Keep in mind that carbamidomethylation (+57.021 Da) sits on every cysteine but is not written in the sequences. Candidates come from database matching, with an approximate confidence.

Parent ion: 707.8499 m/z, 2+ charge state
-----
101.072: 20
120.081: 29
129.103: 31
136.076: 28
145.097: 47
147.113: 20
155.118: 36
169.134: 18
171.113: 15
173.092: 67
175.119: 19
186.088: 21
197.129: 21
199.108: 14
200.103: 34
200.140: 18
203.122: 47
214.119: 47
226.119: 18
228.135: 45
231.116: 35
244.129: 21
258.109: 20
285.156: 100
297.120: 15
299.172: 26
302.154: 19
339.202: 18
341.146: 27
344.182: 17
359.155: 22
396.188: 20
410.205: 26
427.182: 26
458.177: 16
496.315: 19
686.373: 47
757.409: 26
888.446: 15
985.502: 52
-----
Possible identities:
* TAADAPMAPEEALK (near certain)
Mods: none | Matched intensity: 38% | Cleavages seen: 8 of 13 | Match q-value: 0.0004 | Precursor neutral mass: 1413.685 Da | Order taken from the database: T1-A2, P9-L13
Marked peaks:
y1-H2O	129.103
a2	145.097
y1	147.113
b2	173.092
b3-H2O	226.119
b3	244.129
int(AAD)	258.109
b4-H2O	341.146
b4	359.155
int(APEE)	427.182
y6	686.373
y7	757.409
y8	888.446
y9	985.502

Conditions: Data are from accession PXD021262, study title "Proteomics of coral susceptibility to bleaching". Protein digestion was performed with trypsin. Mass spectrometer Q Exactive, fragmentation HCD.